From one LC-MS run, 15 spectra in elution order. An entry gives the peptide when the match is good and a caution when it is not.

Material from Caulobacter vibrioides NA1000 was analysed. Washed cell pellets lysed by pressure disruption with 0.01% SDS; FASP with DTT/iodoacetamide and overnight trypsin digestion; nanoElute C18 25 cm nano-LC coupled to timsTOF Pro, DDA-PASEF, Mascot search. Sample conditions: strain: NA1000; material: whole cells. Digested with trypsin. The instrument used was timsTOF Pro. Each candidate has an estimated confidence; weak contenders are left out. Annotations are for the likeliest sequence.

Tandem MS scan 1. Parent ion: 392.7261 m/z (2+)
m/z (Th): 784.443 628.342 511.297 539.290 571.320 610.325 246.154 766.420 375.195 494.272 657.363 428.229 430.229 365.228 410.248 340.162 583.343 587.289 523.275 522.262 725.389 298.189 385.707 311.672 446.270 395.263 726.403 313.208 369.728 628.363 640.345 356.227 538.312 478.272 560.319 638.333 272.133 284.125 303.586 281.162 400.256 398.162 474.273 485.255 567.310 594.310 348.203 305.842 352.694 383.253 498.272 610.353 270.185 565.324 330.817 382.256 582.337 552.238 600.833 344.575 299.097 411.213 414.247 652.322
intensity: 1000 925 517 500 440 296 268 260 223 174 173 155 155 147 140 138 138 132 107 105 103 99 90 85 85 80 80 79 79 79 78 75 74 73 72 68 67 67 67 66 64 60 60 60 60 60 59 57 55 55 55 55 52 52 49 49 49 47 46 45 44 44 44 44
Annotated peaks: 246.15 = y2 +AR, 375.20 = y3 +E, 474.27 = y4 +V, 571.32 = y5 +P, 628.34 = y6 +G, 410.25 = b4, 539.29 = b5 +E, 610.33 = b6 +A, 522.26 = b5-NH3, 382.26 = a4, 511.30 = a5, 784.44 = precursor
Proposed sequence: RGPVEAR, probability 99%

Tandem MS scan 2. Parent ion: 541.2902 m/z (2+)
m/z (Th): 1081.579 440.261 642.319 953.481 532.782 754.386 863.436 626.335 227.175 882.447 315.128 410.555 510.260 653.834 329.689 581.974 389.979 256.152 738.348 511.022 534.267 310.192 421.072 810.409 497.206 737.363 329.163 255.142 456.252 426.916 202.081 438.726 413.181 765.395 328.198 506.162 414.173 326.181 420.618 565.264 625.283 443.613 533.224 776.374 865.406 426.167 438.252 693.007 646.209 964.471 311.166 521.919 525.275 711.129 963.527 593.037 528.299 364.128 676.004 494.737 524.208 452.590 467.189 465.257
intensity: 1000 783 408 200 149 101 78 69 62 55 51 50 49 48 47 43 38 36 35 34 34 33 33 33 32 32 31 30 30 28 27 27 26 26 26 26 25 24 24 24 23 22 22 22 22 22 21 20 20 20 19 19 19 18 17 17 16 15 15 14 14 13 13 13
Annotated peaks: 440.26 = y4, 626.34 = y6 +AD, 754.39 = y7 +Q, 882.45 = y8 +Q, 953.48 = y9 +A, 328.20 = b3 +KAQ, 456.25 = b4 +Q, 642.32 = b6 +AD, 810.41 = b8 +PA, 255.14 = y2-NH3, 326.18 = y3-NH3, 737.36 = y7-NH3, 865.41 = y8-NH3, 310.19 = b3-H2O, 311.17 = b3-NH3, 438.25 = b4-H2O, 510.26 = b5-NH3, 625.28 = b6-NH3, 532.78 = precursor-NH3 2+, 1081.58 = precursor, 315.13 = internal QAD
Proposed sequence: KAQQADPAPR, probability 99%

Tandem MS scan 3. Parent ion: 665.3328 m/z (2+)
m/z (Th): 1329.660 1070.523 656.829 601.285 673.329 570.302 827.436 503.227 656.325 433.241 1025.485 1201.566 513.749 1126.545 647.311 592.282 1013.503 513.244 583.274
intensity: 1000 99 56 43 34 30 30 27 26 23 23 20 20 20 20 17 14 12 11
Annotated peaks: 433.24 = y5, 570.30 = y6 +H, 827.44 = y9 +AVS, 1013.50 = y11 +AD, 1070.52 = y12 +G, 1201.57 = y13 +M, 601.29 = y13 2+, 503.23 = b5, 673.33 = b7 +AV, 1025.49 = b11, 513.24 = b11 2+, 1126.55 = b12 +T, 592.28 = b13 2+ +G, 583.27 = b13-H2O 2+, 656.33 = precursor-H2O 2+, 656.83 = precursor-NH3 2+, 1329.66 = precursor
Proposed sequence: KMGADAVSHGATGK, probability 99%

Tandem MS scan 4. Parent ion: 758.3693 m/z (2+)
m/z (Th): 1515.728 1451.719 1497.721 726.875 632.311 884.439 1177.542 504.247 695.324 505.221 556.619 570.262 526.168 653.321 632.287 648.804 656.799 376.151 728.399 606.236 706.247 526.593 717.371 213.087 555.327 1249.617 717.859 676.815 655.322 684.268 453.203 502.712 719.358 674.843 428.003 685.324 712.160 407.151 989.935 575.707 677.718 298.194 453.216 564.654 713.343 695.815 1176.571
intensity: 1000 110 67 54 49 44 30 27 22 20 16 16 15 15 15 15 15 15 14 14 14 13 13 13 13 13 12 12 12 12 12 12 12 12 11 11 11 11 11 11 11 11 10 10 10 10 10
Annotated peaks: 884.44 = y8, 504.25 = b4, 632.31 = b5 +Q, 656.80 = b11 2+, 685.32 = b12 2+ +G, 713.34 = y6-NH3, 676.82 = b12-NH3 2+
Proposed sequence: KPDYQPGM[Oxidation]ELHGK, probability 90%

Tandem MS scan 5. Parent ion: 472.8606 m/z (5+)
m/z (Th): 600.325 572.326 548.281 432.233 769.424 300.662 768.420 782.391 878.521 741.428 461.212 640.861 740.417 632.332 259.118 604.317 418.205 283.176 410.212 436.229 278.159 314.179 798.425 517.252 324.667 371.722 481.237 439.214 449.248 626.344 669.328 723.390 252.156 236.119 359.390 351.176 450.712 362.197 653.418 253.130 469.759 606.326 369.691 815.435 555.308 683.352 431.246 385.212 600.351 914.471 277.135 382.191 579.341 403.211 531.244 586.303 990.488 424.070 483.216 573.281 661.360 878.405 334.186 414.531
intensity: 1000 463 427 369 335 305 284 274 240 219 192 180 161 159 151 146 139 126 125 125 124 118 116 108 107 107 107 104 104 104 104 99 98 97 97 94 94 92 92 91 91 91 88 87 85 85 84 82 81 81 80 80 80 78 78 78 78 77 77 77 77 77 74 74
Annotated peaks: 878.52 = y8, 640.86 = y12 2+, 555.31 = y16 3+, 432.23 = b3 +FQR, 600.33 = b5 +PA, 300.66 = b5 2+, 768.42 = b7 +PA, 431.25 = y8-NH3 2+, 914.47 = b17-H2O 2+, 403.21 = internal PAPH, 548.28 = internal PEHLA
Proposed sequence: FQRPAPAPSQPAPHPEHLAIAK, probability 90%

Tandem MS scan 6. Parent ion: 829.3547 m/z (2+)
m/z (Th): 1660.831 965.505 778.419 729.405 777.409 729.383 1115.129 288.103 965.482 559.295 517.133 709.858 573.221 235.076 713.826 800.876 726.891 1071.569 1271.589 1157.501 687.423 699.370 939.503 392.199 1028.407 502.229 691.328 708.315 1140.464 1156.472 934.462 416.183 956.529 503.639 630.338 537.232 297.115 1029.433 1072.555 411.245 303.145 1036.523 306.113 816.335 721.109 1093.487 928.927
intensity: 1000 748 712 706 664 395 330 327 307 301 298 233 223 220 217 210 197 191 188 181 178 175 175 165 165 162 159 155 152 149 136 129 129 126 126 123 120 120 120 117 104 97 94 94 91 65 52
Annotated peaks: 1028.41 = y10, 1156.47 = y12 +GA, 235.08 = b2 +SM[Oxidation], 306.11 = b3 +A, 502.23 = b5 +PV, 288.10 = b3-H2O
Proposed sequence: SM[Oxidation]APVGAGASM[Oxidation]ADMMAK, probability 35%; else SM[Oxidation]APVGAGASMADM[Oxidation]MAK, probability 30%; else SM[Oxidation]APVGAGASMADMM[Oxidation]AK, probability 25%
The peaks do not settle the modification site.

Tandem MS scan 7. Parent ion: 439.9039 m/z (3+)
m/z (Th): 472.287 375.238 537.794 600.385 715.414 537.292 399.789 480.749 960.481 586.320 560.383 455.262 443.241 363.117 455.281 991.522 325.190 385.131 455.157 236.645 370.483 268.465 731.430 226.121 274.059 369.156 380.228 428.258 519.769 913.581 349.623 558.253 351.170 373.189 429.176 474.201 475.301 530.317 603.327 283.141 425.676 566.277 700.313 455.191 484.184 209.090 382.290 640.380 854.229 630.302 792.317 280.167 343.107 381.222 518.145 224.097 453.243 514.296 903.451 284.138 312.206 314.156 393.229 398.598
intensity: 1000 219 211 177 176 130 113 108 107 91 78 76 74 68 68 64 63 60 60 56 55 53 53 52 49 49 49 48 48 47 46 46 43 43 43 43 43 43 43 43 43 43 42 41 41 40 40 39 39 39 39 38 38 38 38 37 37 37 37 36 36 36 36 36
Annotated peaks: 375.24 = y3 +TVR, 472.29 = y4 +P, 236.65 = y4 2+, 600.39 = y5 +K, 715.41 = y6 +D, 960.48 = y9 +GGM, 480.75 = y9 2+, 537.29 = y10 2+ +L, 455.26 = y4-NH3, 443.24 = y8-H2O 2+, 700.31 = b7-H2O
Proposed sequence: FPLGGMDKPTVR, probability 99%

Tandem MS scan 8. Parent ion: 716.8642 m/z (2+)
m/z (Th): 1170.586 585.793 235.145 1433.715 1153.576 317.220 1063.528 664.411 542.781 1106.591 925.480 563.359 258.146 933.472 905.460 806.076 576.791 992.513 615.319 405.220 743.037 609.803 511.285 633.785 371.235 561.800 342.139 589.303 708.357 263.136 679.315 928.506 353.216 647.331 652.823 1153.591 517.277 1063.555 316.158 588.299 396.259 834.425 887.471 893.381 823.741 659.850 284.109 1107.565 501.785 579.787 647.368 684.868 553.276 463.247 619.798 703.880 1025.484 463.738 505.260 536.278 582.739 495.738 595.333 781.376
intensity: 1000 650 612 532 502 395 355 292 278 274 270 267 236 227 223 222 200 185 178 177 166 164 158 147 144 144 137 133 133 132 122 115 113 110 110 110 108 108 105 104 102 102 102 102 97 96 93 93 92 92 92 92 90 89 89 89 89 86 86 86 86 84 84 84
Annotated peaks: 317.22 = y3 +GLK, 563.36 = y5 +FV, 664.41 = y6 +T, 925.48 = y8 +NM[Oxidation], 463.25 = y8 2+, 1170.59 = y11 +SGT, 585.79 = y11 2+, 263.14 = b2 +YV, 647.37 = y6-NH3, 505.26 = y9-NH3 2+, 1106.59 = y11-CH4SO, 1153.58 = y11-NH3, 576.79 = y11-H2O 2+, 235.15 = a2, 684.87 = precursor-CH4SO 2+, 708.36 = precursor-NH3 2+
Proposed sequence: YVSGTNM[Oxidation]TFVGLK, probability 90%
Likely also present: GVTLASASTLEAEGK (2+, m/z 717.38): 258.15 = b3, 834.43 = y8, 905.46 = y9, 1063.53 = y11

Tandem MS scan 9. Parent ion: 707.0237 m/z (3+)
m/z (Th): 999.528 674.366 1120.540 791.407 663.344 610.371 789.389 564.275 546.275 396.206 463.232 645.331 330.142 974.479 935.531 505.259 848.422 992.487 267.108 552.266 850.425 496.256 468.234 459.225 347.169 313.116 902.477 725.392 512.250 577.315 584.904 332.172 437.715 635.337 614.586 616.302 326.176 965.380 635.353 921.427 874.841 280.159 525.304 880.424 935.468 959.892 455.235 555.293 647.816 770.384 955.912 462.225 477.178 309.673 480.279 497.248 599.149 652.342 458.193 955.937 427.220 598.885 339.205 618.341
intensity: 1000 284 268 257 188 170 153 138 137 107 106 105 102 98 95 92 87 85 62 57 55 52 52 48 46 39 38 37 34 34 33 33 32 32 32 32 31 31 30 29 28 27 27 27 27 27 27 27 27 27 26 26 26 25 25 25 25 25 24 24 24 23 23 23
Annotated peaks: 577.32 = y5, 674.37 = y6 +P, 789.39 = y7 +D, 902.48 = y8 +L, 999.53 = y9 +P, 267.11 = b2 +HE, 463.23 = b4 +PV, 564.28 = b5 +T, 663.34 = b6 +V, 332.17 = b6 2+, 791.41 = b7 +Q, 396.21 = b7 2+, 848.42 = b8 +G, 935.47 = b9 +S, 468.23 = b9 2+, 992.49 = b10 +G, 1120.54 = b11 +Q, 610.37 = y6-CH4SO, 725.39 = y7-CH4SO, 935.53 = y9-CH4SO, 555.29 = y10-H2O 2+, 546.28 = b5-H2O, 645.33 = b6-H2O, 459.23 = b9-H2O 2+, 974.48 = b10-H2O, 552.27 = b11-NH3 2+, 635.35 = a6, 330.14 = internal QGSG, 339.21 = internal QPL, 427.22 = internal EPVT, 525.30 = internal PVTVQ
Proposed sequence: HEPVTVQGSGQPLDPLM[Oxidation]AAR, probability 99%

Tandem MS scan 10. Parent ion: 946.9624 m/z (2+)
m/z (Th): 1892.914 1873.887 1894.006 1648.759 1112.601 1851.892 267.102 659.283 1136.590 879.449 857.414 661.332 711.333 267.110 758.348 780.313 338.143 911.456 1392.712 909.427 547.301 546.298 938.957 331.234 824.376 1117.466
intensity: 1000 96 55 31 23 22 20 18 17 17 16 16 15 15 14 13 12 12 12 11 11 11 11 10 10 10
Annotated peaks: 546.30 = y5, 661.33 = y6 +D, 1392.71 = y13, 267.11 = b2 +HE, 338.14 = b3 +A, 659.28 = b6 +YGT, 758.35 = b7 +V, 857.41 = b8 +V, 1892.91 = precursor
Proposed sequence: HEAYGTVVVFEDLSGNR, probability 90%

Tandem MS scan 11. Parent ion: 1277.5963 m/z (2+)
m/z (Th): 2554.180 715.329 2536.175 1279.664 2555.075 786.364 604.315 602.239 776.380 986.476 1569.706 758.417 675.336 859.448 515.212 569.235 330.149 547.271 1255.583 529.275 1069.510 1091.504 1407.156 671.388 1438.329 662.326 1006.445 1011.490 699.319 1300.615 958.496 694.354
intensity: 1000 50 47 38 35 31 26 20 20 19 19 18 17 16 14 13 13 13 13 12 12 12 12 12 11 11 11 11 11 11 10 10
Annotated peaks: 547.27 = y5, 675.34 = y7 +AG, 776.38 = y8 +T, 515.21 = b6, 602.24 = b7 +S, 715.33 = b8 +L, 786.36 = b9 +A, 986.48 = b11 +SL, 1011.49 = y21-H2O 2+, 1069.51 = b12-H2O, 2554.18 = precursor
Proposed sequence: AAGEDASLASLTVDYGAGETAGDLDGK, probability 90%

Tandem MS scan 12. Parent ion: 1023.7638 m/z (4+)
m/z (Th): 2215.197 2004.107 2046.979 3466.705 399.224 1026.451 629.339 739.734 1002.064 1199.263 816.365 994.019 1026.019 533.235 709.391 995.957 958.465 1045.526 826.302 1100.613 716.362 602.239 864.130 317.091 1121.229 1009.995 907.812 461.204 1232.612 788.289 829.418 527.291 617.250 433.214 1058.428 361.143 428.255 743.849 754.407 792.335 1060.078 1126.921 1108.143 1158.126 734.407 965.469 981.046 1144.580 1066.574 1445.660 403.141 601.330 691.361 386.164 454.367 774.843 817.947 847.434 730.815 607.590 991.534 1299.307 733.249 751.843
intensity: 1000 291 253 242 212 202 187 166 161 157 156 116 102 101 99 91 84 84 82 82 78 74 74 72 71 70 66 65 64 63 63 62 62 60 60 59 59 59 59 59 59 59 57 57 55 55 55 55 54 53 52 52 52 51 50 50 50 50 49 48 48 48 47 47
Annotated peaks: 817.95 = y14 2+, 1002.06 = y18 2+, 2215.20 = y20 +PD, 864.13 = y23 3+ +EFV, 1045.53 = y28 3+, 399.22 = b4, 629.34 = b6 +VM, 716.36 = b7 +S, 958.47 = b9 +QN, 1445.66 = b13, 403.14 = internal NQC[Carbamidomethyl]
Proposed sequence: AIDVVMSQNQC[Carbamidomethyl]QAGEFVPDPITGKPVFQGYTVNRPTK, probability 90%

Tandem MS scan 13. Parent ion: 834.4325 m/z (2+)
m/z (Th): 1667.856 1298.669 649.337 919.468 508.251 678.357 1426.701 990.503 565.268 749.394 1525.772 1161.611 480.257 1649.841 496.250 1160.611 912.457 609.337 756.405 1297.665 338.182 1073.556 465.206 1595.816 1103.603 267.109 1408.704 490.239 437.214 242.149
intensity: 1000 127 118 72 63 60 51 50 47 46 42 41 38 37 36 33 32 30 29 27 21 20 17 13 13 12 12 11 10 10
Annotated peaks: 338.18 = y2 +YR, 496.25 = y4 +SA, 609.34 = y5 +L, 756.41 = y6 +F, 919.47 = y7 +Y, 990.50 = y8 +A, 1160.61 = y10 +GL, 1297.67 = y11 +H, 649.34 = y11 2+, 1426.70 = y12 +E, 1525.77 = y13 +V, 242.15 = b3 +AAV, 508.25 = b5 +EH, 565.27 = b6 +G, 678.36 = b7 +L, 749.39 = b8 +A, 912.46 = b9 +Y, 1408.70 = y12-H2O, 490.24 = b5-H2O, 480.26 = a5, 1667.86 = precursor, 437.21 = internal AVEH, 1161.61 = y10 isotope
Proposed sequence: AAVEHGLAYFLSAYR, probability 99%

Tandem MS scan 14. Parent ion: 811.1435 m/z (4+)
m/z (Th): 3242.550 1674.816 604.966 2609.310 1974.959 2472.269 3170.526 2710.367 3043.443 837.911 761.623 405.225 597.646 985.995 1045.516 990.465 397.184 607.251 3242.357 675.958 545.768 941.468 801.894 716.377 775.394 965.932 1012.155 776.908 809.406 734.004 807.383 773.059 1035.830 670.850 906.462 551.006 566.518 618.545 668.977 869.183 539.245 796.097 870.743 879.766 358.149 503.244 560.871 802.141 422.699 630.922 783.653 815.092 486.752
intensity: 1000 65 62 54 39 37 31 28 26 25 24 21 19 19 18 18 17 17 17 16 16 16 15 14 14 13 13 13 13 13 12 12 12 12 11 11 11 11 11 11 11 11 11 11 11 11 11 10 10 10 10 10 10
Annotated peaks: 405.23 = y3 +MVR, 716.38 = y12 2+, 809.41 = y14 2+ +AD, 1674.82 = y15 +G, 837.91 = y15 2+, 906.46 = y16 2+ +H, 1974.96 = y17 +Y, 2472.27 = y22, 2609.31 = y23 +H, 2710.37 = y24 +T, 3170.53 = y28
Proposed sequence: AEMAETHGVEVLYHGADMTRPIEIADMVR, probability 90%

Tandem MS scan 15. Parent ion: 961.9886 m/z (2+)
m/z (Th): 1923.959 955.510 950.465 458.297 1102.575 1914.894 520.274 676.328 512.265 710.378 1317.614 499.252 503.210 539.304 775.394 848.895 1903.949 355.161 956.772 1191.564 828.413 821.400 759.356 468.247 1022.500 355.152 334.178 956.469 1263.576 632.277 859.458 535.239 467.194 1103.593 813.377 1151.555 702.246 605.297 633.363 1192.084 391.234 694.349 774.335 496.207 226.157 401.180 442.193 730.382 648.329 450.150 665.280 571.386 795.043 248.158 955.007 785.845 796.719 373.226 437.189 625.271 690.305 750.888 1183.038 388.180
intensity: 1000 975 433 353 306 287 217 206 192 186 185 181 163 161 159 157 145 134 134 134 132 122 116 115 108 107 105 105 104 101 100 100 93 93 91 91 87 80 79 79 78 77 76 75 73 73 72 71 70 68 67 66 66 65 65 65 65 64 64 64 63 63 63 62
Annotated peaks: 248.16 = y2 +TK, 458.30 = y4 +PI, 571.39 = y5 +I, 955.51 = y9, 1102.58 = y10 +F, 821.40 = b7, 512.27 = b5-H2O, 950.47 = b8-H2O
Proposed sequence: ELLSSYQFPGDDIPITK, probability 90%
Likely also present: IYGLDNVQAGEMLEFPK (2+, m/z 962.48): 334.18 = b3, 391.23 = y3, 520.27 = y4, 633.36 = y5, 676.33 = b6, 775.39 = b7